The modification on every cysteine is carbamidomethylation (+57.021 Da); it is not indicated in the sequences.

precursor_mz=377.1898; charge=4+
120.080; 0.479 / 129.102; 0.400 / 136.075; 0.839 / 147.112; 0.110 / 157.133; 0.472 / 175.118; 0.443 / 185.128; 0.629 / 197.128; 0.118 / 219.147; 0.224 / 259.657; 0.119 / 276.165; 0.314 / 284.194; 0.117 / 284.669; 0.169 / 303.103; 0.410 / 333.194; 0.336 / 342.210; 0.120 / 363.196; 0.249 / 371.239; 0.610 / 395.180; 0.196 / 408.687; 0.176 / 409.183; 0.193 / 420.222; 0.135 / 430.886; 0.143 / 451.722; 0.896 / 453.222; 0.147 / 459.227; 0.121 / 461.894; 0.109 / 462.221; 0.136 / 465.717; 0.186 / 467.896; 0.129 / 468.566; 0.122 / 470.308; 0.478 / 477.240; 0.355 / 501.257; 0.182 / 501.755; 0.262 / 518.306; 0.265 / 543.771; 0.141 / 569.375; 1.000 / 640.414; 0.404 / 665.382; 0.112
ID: SQVHDIVLVGGSTR + a calcium ion in place of two protons (+37.947 Da) (site open)
Reliability: 90%
From protein: Heat shock protein hsp-1 (hsp-1, P09446)
Labelled peaks: 175.118 [y1], 303.103 [b5²⁺], 477.240 [y5], 276.165 [y2], 363.196 [y3], 409.183 [b7²⁺], 465.717 [b8²⁺], 430.886 [y12³⁺], 543.771 [b10²⁺], 420.222 [y4], 459.227 [y5-H2O]

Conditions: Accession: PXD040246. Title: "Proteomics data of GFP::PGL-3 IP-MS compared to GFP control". Sample from Caenorhabditis elegans. The proteins had been digested by trypsin. Fragment spectra were generated by HCD and measured on Orbitrap Exploris 480.